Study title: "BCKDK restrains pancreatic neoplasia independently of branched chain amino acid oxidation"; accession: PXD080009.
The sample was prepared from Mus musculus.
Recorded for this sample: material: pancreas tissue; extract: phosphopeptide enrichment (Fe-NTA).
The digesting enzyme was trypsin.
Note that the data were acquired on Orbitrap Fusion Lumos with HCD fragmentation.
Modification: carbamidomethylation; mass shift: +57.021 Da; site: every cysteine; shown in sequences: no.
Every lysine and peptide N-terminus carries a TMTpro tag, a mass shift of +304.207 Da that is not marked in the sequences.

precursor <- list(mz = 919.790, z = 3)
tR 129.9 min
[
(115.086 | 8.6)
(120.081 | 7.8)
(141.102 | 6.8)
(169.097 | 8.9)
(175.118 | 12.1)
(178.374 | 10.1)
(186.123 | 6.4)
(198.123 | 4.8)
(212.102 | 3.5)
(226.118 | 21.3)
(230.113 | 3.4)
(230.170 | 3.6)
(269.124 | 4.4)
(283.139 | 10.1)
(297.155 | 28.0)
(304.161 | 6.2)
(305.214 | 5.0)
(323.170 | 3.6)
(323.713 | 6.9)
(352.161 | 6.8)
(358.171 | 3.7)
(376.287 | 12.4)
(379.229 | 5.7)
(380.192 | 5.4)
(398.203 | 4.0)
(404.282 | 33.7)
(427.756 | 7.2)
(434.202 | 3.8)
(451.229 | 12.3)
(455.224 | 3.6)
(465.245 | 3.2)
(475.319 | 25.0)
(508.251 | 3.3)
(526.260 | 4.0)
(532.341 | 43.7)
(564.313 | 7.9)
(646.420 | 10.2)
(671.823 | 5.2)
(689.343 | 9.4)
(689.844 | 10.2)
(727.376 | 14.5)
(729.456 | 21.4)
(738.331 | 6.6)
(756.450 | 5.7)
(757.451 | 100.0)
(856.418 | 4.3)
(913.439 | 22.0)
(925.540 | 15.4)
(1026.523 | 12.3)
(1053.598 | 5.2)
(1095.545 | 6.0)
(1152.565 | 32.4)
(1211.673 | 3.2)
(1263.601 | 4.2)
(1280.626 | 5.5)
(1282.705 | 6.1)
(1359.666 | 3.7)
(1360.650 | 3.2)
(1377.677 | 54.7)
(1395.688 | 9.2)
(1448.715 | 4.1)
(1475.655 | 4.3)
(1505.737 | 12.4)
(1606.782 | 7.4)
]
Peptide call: VAGPQPAQTGAPQGS[Phospho]LGEYLFER, 0.99
Modifications: phosphorylation on S15
Formula: C113[13C]7H187N30[15N]2O40P
Monoisotopic mass: 2756.3496 Da
Cleavages seen: 16 of 22
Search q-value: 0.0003
Peak assignments:
- y1 +R, 175.118
- y2 +E, 304.161
- y3 +F, 451.229
- y3^2, 226.118
- y4 +L, 564.313
- y5 +Y, 727.376
- y6 +E, 856.418
- y7 +G, 913.439
- y8 +L, 1026.523
- y12, 1475.655
- y12^2, 738.331
- b1 +V, 404.282
- b2 +A, 475.319
- b3 +G, 532.341
- b5 +PQ, 757.451
- b7 +PA, 925.540
- b8 +Q, 1053.598
- b10 +TG, 1211.673
- b11 +A, 1282.705
- y3-NH3, 434.202
- y9-H3PO4, 1095.545
- y10-H3PO4, 1152.565
- y11-H3PO4, 1280.626
- y12-H3PO4, 1377.677
- y12-H3PO4^2, 689.343
- y13-H3PO4, 1448.715
- y14-H3PO4, 1505.737
- y15-H3PO4, 1606.782
- a1, 376.287
- a5, 729.456
- int. PA-CO, 141.102
- int. PA, 169.097
- int. QT-H2O, 212.102
- int. QT, 230.113
- int. GPQ, 283.139
- int. QPA, 297.155
- int. PQP, 323.170
- int. AQTG, 358.171
- int. GPQP, 380.192
- int. PAQT, 398.203
- int. PAQTG, 455.224
- int. PAQTGA, 526.260
- immonium F, 120.081
- cleaved tag, 305.214
- y12-H3PO4^2 isotope, 689.844